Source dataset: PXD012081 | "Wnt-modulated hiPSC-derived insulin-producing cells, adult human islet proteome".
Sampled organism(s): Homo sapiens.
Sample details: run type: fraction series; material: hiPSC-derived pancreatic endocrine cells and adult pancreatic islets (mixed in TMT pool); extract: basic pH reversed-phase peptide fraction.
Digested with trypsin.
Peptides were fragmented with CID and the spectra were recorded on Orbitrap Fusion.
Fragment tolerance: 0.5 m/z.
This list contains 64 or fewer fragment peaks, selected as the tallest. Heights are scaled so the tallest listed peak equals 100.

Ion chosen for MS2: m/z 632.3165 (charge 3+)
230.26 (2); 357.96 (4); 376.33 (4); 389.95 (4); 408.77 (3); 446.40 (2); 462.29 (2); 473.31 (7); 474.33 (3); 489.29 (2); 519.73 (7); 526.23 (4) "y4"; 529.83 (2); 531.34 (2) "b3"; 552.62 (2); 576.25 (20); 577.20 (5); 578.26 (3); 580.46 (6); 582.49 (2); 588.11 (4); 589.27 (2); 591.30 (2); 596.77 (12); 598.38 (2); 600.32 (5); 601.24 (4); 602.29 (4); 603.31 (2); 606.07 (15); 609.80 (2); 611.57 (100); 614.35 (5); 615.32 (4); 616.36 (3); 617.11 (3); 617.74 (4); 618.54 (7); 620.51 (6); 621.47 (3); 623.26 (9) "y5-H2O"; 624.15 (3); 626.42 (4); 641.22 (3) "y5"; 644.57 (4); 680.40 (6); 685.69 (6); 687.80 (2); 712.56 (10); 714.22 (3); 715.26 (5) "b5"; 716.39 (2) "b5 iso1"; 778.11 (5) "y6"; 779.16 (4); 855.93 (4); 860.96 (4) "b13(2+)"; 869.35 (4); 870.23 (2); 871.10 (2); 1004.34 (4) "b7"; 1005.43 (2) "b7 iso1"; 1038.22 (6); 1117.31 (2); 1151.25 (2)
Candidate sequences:
- [TMT6plex]-ITSLAC[Carbamidomethyl]EIHDGM[Oxidation]FR (prob. 99%)
PTMs: a TMT 6/10/11-plex tag on the N-terminus, carbamidomethylation on C6 and oxidation on M12
Theoretical neutral mass: 1893.9280 Da
Error: -0.2 ppm
Backbone bonds with an ion: 7 of 13
Protein: Membrane-bound glycerophospholipid O-acyltransferase 2 (MBOAT2, Q6ZWT7)
Position in protein: 141-154
Taxon: Homo sapiens
Precursor neutral mass: 1893.928 Da
Residues whose order the peaks leave open: I1-S3, L4-A5, C6-E7, G11-F13